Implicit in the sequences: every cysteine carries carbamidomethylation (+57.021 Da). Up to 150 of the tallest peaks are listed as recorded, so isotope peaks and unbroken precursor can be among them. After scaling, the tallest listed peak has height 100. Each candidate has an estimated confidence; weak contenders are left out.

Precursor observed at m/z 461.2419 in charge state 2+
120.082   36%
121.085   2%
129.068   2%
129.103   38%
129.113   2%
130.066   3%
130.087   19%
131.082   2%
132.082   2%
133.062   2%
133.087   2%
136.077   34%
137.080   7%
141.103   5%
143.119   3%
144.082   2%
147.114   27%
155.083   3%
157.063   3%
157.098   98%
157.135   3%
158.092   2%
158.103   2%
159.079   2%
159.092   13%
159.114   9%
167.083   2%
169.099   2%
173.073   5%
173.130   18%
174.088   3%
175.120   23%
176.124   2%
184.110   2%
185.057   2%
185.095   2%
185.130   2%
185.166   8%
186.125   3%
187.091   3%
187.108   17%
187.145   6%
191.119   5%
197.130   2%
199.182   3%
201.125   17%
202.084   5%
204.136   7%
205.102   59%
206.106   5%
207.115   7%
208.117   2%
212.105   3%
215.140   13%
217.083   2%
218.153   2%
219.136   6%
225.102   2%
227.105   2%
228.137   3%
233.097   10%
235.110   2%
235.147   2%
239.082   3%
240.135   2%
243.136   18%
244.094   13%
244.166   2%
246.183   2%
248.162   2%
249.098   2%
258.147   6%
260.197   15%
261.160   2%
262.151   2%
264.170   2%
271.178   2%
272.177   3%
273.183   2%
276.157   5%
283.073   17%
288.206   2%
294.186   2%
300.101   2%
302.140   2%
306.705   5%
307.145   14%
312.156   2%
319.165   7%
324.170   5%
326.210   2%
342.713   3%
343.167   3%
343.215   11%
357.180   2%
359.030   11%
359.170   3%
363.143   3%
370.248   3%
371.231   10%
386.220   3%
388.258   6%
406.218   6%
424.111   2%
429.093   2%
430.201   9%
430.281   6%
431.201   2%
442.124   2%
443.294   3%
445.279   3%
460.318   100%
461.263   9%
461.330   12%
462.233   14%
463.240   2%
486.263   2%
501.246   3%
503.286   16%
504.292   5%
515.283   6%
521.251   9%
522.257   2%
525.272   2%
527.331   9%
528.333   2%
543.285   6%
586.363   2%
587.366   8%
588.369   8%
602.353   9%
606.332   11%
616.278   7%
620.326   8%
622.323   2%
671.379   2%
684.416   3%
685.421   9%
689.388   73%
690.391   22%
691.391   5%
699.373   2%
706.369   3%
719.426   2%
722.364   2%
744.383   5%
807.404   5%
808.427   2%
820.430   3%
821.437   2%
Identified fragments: 129.103 = y1-H2O | 130.087 = y1-NH3 | 147.114 = y1 | 205.102 = a2 | 206.106 = a2 iso1 | 233.097 = b2 | 260.197 = y2 | 357.180 = internal DQL | 370.248 = y3-H2O | 371.231 = y3-NH3 | 388.258 = y3 | 486.263 = y4-NH3 | 503.286 = y4 | 504.292 = y4 iso1 | 602.353 = y5 | 671.379 = y6-H2O | 689.388 = y6 | 690.391 = y6 iso1 | 691.391 = y6 iso2 | 820.430 = y7 | 821.437 = y7 iso1
Proposed peptides:
- TMSVDQLK (prob. 99%)
PTMs: none; Molecular formula: C38H68N10O14S; Error: +6.0 ppm; Share of listed intensity explained: 28%; Bond coverage: 7 of 7; Precursor neutral mass: 920.469 Da; Order not fixed by the main ion series: none

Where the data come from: Source organism: Arabidopsis thaliana. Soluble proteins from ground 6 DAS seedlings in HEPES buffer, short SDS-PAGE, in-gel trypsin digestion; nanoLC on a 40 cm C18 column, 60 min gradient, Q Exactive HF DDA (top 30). Proteolytic enzyme: trypsin.